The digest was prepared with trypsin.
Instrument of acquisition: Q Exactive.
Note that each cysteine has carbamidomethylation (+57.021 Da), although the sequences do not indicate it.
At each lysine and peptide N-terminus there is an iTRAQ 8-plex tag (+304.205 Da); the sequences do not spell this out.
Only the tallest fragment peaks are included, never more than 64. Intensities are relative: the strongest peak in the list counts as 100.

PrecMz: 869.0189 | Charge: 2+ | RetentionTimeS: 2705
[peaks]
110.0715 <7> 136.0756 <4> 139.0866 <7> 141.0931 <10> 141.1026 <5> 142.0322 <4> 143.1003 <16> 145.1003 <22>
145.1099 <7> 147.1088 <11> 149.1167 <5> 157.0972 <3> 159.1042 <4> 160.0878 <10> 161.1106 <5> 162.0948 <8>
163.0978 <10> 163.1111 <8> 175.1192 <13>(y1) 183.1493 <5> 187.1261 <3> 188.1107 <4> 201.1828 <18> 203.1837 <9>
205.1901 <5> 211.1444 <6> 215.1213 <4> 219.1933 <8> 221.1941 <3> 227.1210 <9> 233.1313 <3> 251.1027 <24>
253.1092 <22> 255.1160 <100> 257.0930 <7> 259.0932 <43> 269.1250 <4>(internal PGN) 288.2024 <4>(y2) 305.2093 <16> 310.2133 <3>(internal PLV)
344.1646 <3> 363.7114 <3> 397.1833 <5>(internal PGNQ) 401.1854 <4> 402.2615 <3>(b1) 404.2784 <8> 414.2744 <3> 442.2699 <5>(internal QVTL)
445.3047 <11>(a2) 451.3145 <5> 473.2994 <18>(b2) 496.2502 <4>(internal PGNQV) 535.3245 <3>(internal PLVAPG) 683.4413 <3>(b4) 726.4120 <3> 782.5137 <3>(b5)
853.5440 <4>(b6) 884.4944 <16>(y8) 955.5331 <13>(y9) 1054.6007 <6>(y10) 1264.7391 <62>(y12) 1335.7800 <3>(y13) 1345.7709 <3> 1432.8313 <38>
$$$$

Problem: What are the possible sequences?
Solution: PAPLVAPGNQVTLR, probability 99%

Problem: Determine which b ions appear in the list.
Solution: b1, b2, b4, b5 and b6.

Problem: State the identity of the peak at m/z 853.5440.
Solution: Assignment for m/z 853.5440: b6, i.e. the first 6 residues (PAPLVA), charge 1+.

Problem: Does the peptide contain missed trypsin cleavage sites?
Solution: The peptide contains none.